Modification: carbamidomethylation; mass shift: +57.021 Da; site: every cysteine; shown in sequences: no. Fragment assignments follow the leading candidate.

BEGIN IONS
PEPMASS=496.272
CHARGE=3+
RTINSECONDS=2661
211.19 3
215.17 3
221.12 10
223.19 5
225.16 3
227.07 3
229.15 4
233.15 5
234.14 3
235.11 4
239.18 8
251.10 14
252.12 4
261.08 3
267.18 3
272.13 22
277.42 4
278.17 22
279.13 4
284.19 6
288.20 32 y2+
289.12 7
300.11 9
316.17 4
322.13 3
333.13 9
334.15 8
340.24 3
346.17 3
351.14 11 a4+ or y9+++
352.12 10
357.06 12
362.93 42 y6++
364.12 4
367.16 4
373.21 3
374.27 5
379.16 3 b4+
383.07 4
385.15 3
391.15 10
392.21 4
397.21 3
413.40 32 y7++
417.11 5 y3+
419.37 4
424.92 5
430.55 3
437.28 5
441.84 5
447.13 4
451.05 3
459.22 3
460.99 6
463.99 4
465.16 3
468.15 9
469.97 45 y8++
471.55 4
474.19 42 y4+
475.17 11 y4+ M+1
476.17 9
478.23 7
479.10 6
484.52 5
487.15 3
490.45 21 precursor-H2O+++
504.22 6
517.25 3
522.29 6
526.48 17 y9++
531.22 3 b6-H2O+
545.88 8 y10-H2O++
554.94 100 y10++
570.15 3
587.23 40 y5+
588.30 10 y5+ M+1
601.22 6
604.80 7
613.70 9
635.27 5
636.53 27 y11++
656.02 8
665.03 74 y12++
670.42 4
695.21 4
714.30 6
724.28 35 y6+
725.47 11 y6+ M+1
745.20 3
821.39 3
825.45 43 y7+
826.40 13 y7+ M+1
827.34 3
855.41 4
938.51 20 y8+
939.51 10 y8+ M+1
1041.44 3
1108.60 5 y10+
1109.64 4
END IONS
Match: GTGYGLLTHIGELR (almost certain)
Modifications: none
Theoretical neutral mass: 1485.7940 Da
Backbone bonds with an ion: 11 of 13
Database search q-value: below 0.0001
Observed mass: 1485.794 Da
Order not fixed by the main ion series: G1-T2, L13-R14

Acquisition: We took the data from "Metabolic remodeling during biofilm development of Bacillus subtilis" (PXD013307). The sample derives from Bacillus subtilis subsp. subtilis NCIB 3610 = ATCC 6051 = DSM 10. Conditions of this sample: strain: NCIB 3610; material: pellicle biofilm cells; time: 32 h. Protein cleavage by trypsin. The data were collected using HCD fragmentation. Fragment tolerance: 0.5 m/z.